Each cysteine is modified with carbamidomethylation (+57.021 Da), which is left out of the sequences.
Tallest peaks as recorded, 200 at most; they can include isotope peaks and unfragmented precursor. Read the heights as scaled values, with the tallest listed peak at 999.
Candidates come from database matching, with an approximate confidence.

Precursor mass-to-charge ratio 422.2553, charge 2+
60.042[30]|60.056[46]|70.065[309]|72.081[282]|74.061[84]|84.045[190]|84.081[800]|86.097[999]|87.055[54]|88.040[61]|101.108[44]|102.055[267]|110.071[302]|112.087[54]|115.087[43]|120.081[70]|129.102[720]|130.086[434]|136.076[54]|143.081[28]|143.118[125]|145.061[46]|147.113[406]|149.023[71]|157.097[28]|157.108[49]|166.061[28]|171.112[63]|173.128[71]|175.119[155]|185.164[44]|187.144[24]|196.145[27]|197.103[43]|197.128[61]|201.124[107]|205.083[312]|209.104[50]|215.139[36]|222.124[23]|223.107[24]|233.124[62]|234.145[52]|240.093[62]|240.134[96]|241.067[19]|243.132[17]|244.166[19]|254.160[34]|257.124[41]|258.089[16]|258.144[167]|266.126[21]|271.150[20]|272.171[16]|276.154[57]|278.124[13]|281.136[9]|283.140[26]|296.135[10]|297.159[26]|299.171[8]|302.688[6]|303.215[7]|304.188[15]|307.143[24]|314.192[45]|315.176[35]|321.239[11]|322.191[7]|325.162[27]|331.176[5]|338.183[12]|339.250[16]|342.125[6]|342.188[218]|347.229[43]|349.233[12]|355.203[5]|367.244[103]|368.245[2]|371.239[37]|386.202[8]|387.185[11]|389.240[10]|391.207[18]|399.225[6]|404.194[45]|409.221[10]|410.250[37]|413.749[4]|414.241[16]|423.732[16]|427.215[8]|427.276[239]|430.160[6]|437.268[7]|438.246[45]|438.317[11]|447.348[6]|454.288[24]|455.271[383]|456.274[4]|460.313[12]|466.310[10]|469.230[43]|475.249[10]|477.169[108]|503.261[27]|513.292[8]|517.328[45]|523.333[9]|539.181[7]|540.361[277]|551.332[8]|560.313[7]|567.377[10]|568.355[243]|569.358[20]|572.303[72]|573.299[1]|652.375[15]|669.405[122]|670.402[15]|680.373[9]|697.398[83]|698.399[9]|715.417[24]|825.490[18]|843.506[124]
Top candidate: RNAILEK - almost certain, 98%
Molecular formula: C36H66N12O11
Monoisotopic mass: 842.4974 Da
Share of listed intensity explained: 59%
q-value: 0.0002
Residues the ladder does not order: R1-N2
Annotation: 84.05 E-H2O immonium; 84.08 K-NH3 immonium; 86.10 L/I immonium; 87.06 N immonium; 101.11 K immonium; 102.06 E immonium; 112.09 R-NH3 immonium; 129.10 y(1)-H2O; 130.09 y(1)-NH3; 147.11 y(1); 258.14 y(2)-H2O; 271.15 b(2); 276.15 y(2); 299.17 internal NAI; 314.19 a(3); 325.16 b(3)-NH3; 342.19 b(3); 389.24 y(3); 427.28 a(4); 438.25 b(4)-NH3; 455.27 b(4); 456.27 b(4) iso1; 540.36 a(5); 551.33 b(5)-NH3; 568.36 b(5); 569.36 b(5) iso1; 669.41 a(6); 670.40 a(6) iso1; 680.37 b(6)-NH3; 697.40 b(6); 698.40 b(6) iso1; 843.51 parent

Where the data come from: Sample origin: Schistosoma mansoni. The sample: material: male posterior third (back end); time: adult, 45 days after mouse infection; sex: male. The digest was prepared with trypsin.